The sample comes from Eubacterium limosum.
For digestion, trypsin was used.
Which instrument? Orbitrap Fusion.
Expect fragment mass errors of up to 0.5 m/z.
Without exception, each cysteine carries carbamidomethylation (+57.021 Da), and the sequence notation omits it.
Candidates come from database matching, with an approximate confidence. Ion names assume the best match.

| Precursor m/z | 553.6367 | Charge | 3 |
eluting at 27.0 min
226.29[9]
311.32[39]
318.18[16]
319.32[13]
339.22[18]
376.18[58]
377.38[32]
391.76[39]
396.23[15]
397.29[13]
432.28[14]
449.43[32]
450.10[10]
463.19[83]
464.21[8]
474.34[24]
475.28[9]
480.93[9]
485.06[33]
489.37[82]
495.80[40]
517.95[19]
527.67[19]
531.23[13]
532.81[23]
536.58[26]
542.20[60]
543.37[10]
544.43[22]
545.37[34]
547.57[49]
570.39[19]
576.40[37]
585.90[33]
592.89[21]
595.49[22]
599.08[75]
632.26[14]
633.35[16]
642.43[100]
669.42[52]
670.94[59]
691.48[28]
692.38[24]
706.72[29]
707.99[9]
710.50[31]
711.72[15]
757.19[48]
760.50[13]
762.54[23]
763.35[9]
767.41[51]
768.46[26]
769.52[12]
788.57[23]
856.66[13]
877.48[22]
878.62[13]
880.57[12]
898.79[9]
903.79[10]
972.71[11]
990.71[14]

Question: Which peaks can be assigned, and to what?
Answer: [(376.18, "y4"), (463.19, "y5"), (576.40, "y6"), (691.48, "y7"), (762.54, "y8"), (877.48, "y9"), (990.71, "y10"), (495.80, "y10^2"), (545.37, "y11^2"), (570.39, "b5"), (669.42, "b6"), (391.76, "b7^2"), (449.43, "b8^2"), (485.06, "b9^2"), (542.20, "b10^2"), (599.08, "b11^2"), (642.43, "b12^2"), (670.94, "b13^2"), (706.72, "b14^2"), (757.19, "b15^2"), (464.21, "y5+i"), (763.35, "y8+i"), (878.62, "y9+i")]

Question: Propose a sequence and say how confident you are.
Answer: NKDIVVLDADLSGATK (99%)

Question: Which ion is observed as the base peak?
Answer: Identity of m/z 642.43: b12^2 - the first 12 residues (NKDIVVLDADLS), charge 2+.

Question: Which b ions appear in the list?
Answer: b5, b6, b7, b8, b9, b10, b11, b12, b13, b14 and b15.

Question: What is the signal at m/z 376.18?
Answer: It is y4 at m/z 376.18: the last 4 residues (GATK), charge 1+.